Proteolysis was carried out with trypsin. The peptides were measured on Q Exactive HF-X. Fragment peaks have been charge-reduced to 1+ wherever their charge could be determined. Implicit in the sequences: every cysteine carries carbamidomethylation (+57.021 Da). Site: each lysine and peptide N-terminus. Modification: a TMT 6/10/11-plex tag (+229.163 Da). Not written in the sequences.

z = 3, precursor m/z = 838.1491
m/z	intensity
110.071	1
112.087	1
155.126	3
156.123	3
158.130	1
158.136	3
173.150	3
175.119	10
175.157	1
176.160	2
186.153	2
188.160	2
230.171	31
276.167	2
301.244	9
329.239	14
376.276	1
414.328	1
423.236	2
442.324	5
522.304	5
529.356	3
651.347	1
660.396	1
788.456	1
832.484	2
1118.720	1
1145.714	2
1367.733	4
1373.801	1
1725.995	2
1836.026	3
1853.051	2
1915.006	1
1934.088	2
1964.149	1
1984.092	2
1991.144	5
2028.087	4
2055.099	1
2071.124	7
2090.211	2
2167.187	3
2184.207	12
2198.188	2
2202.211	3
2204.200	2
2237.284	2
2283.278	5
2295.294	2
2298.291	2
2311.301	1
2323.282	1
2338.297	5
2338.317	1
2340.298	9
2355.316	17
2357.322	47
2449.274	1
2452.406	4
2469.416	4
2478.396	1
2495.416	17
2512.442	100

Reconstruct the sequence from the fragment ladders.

In neutral form, the 3+ precursor at m/z 838.1491 has a mass of 2511.425 Da.

We read the y series from the C-terminus, starting from water plus a proton (19.018):
y1 175.119: +156.101 = R
y2 276.167: +101.048 = T
y3 423.236: +147.069 = F
y4 522.304: +99.068 = V
y5 651.347: +129.043 = E
y? 1367.733: +716.386 = an unresolved gap
y? 1853.051: +485.318 = a mass that would fit K(+229.16) + Q
y? 1984.092: +131.041 = M
y? 2071.124: +87.032 = S
y? 2184.207: +113.083 = L/I
Delta mass, final y ion to intact peptide (MH+): 328.23 = V with the terminal +229.16

From the N-terminus, the b series, with one proton (1.007) as its origin:
b1 329.239: +328.232 = V with the terminal +229.16
b2 442.324: +113.085 = L/I
b3 529.356: +87.032 = S
b4 660.396: +131.040 = M
b5 788.456: +128.060 = Q
b6 1145.714: +357.258 = K(+229.16)
b? 1373.801: +228.087 = a mass that would fit M + P, or N + N
b? 1991.144: +617.343 = an unresolved gap
b? 2090.211: +99.067 = V
b? 2237.284: +147.073 = F
b? 2338.317: +101.033 = T
Subtracting water and the last b ion from MH+: 156.11 = R

b 1373.801 plus y 651.347 differs from the neutral mass plus two protons by 488.29 = a mass that would fit K(+229.16) + M

That gives VLSMQK[228.087][488.29]EVFTR; these steps do not settle the rest. I and L are not distinguished.

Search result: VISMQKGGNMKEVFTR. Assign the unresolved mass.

Gap 228.087 -> GGN (228.086)
Gap 488.29 -> MK[TMT6plex] (488.298)
Calculated mass 2511.427 Da; observed 2511.425 Da.

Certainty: 99%
Matched peaks: 2512.442 prec; 230.171 tag ion; 329.239 b1; 2184.207 y15; 175.119 y1; 301.244 a1; 2071.124 y14; 442.324 b2; 1991.144 b12; 522.304 y4; 1367.733 y10; 529.356 b3; 2167.187 y15-NH3; 1836.026 y12-NH3; 832.484 prec-NH3^3; 2090.211 b13; 2237.284 b14; 1853.051 y12; 423.236 y3; 1984.092 y13; 1145.714 b6; 276.167 y2; 788.456 b5; 112.087 imm(R-NH3); 2338.317 b15; 1373.801 b9; 414.328 a2; 651.347 y5; 660.396 b4